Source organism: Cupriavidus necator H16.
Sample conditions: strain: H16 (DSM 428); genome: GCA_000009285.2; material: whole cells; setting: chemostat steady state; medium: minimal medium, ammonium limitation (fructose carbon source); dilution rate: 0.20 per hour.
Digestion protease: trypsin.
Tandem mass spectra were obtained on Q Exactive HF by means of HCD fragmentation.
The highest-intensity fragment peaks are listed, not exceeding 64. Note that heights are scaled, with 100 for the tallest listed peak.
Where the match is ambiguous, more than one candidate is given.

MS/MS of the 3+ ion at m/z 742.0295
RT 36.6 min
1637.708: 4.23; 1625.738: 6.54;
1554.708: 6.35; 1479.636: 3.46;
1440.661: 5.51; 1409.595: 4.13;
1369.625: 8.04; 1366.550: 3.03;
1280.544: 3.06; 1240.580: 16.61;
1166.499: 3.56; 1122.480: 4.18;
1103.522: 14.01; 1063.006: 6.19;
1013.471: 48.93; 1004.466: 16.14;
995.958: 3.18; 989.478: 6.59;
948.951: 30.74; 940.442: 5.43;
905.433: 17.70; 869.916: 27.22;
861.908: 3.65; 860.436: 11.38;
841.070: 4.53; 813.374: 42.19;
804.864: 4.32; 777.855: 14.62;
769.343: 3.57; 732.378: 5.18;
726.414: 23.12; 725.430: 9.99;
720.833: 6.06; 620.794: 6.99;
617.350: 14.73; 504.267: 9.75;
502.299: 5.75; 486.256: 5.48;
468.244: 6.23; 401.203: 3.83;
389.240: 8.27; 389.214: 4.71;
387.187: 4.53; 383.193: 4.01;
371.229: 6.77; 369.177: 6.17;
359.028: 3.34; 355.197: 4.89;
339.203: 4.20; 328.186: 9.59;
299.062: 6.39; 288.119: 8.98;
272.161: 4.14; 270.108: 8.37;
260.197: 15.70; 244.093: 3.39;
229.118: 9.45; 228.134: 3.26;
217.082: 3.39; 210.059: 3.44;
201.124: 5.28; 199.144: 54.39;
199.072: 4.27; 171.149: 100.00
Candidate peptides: {"VVESAIANAEHNEGADIDELK": "99%"}
PTMs: none
Formula: C93H150N26O37
Monoisotopic mass: 2223.0655 Da
Precursor error: +0.5 ppm
Matched intensity: 84%
Bonds covered: 18 of 20
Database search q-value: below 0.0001
Taxon: Cupriavidus necator
Ion assignments: 260.20 = y2, 389.24 = y3, 504.27 = y4, 617.35 = y5, 732.38 = y6, 860.44 = y8, 989.48 = y9, 1103.52 = y10, 1240.58 = y11, 620.79 = y11²⁺, 1369.63 = y12, 1440.66 = y13, 720.83 = y13²⁺, 1554.71 = y14, 777.86 = y14²⁺, 1625.74 = y15, 813.37 = y15²⁺, 869.92 = y16²⁺, 905.43 = y17²⁺, 948.95 = y18²⁺, 1013.47 = y19²⁺, 1063.01 = y20²⁺, 199.14 = b2, 328.19 = b3, 486.26 = b5, 371.23 = y3-H2O, 769.34 = y14-NH3²⁺, 804.86 = y15-NH3²⁺, 940.44 = y18-NH3²⁺, 1004.47 = y19-H2O²⁺, 468.24 = b5-H2O, 171.15 = a2, 199.07 = internal ES-H2O, 201.12 = internal VE-CO, 217.08 = internal ES, 229.12 = internal VE, 244.09 = internal NE, 270.11 = internal ESA-H2O, 272.16 = internal SAI, 288.12 = internal ESA, 387.19 = internal VESA, 401.20 = internal ESAI